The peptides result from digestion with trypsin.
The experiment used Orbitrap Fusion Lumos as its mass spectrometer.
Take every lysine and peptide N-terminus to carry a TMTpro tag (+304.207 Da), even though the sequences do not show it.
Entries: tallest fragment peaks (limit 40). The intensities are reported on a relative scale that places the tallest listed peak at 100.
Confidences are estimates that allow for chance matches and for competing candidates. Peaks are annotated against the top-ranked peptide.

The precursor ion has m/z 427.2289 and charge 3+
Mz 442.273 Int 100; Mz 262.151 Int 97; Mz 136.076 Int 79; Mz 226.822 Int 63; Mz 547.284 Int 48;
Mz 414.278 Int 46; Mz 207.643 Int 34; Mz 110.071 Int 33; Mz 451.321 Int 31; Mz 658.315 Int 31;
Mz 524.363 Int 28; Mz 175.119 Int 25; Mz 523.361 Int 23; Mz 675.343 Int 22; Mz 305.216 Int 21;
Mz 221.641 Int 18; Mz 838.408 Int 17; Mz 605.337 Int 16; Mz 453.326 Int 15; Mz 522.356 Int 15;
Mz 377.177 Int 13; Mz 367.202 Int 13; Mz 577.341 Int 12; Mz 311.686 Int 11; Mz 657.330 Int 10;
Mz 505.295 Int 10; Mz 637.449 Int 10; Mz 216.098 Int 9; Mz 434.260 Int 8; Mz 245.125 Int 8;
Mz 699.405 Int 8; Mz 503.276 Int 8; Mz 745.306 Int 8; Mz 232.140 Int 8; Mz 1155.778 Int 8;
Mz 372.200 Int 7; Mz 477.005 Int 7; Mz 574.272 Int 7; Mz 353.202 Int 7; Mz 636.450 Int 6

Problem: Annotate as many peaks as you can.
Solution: 175.119 = y1 +R | 262.151 = y2 +S | 377.177 = y3 +D | 547.284 = y5 +GI | 675.343 = y6 +Q | 838.408 = y7 +Y | 442.273 = b1 +H | 221.641 = b1++ | 605.337 = b2 +Y | 367.202 = b3++ +Q | 245.125 = y2-NH3 | 657.330 = y6-H2O | 658.315 = y6-NH3 | 414.278 = a1 | 577.341 = a2 | 110.071 = imm. H | 136.076 = imm. Y | 305.216 = intact tag

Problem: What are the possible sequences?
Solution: HYQGIDSR
Certainty: 0.99

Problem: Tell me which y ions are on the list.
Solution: y1, y2, y3, y5, y6 and y7.

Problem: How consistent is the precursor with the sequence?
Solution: The computed m/z is 427.2287; the error is therefore +0.6 ppm.

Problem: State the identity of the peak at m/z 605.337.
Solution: m/z 605.337 is identified as b2, representing the first 2 residues (HY), charge 1+.